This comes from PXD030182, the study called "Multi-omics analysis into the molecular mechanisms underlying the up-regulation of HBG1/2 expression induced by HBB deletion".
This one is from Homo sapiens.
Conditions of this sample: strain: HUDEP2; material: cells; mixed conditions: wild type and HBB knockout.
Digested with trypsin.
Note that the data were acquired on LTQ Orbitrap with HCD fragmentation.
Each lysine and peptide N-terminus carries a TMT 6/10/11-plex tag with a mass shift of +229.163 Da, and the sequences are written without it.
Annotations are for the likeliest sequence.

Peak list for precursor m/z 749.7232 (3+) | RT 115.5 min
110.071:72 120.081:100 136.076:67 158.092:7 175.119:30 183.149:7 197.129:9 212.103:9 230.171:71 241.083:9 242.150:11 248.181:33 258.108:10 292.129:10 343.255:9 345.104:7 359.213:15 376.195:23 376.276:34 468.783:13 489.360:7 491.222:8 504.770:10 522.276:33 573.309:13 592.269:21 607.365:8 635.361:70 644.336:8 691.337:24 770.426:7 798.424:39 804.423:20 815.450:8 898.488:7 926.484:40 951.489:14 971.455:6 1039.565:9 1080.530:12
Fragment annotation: 175.12 -> y(1) | 376.20 -> y(3) | 491.22 -> y(4) | 592.27 -> y(5) | 691.34 -> y(6) | 804.42 -> y(7) | 951.49 -> y(8) | 1080.53 -> y(9) | 359.21 -> b(1) | 522.28 -> b(2) | 635.36 -> b(3) | 798.42 -> b(4) | 926.48 -> b(5) | 1039.57 -> b(6) | 158.09 -> y(1)-NH3 | 607.37 -> a(3) | 770.43 -> a(4) | 898.49 -> a(5) | 242.15 -> QL internal | 258.11 -> QE internal | 292.13 -> YQ internal | 120.08 -> immonium F | 136.08 -> immonium Y | 230.17 -> tag ion
Matches: {"EYLYQLQEFLVTDNSR": "near certain"}
Precursor mass error: +2.5 ppm
Share of listed intensity explained: 72%
Backbone bonds with an ion: 14 of 15
From protein: Serine/threonine-protein phosphatase 4 regulatory subunit 1 (PPP4R1, Q8TF05)
Precursor neutral mass: 2246.148 Da